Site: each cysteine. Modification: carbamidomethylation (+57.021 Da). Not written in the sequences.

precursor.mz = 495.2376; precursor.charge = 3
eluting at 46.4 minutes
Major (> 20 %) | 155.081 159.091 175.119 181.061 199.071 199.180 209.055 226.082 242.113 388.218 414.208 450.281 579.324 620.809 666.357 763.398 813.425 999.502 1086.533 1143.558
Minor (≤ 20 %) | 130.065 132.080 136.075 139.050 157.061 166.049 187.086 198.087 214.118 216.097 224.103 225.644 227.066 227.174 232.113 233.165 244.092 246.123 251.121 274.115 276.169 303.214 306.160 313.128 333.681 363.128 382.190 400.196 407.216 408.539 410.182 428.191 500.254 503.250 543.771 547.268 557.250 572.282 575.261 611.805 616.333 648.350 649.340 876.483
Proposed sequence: ENPGSWFSEFKR - 0.99
Modifications: none | Molecular formula: C68H94N18O20 | Theoretical neutral mass: 1482.6892 Da | Error: +1.2 ppm | Matched intensity: 64% | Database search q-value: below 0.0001 | Order not shown by the fragments: E1-N2
Marked peaks: y5 (666.357); y6 (813.425); b2-H2O (226.082); W immonium (159.091); y1 (175.119); internal-PG (155.081); internal-PGS (242.113); y3 (450.281); y10^2 (620.809); y9 (1143.558); y4 (579.324); y10^3 (414.208); y8 (1086.533); y7 (999.502); y9^2 (572.282); b2 (244.092); y2 (303.214); y8^2 (543.771); y7^2 (500.254); internal-PGS-H2O (224.103); b2-NH3 (227.066); y6^2 (407.216); internal-PGSW (428.191); a2 (216.097); y3^2 (225.644); y5^2 (333.681); y5-H2O (648.350); y10-H2O^2 (611.805); internal-PGSWF (575.261); internal-FK (276.169)

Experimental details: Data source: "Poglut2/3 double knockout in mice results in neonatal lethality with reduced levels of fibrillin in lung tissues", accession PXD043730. Sample from Mus musculus. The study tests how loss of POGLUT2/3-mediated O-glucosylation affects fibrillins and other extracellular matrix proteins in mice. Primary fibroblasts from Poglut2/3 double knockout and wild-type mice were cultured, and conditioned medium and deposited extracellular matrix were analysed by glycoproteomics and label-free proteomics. The peptides come from proteins digested with trypsin. Data were collected with HCD fragmentation on Q Exactive.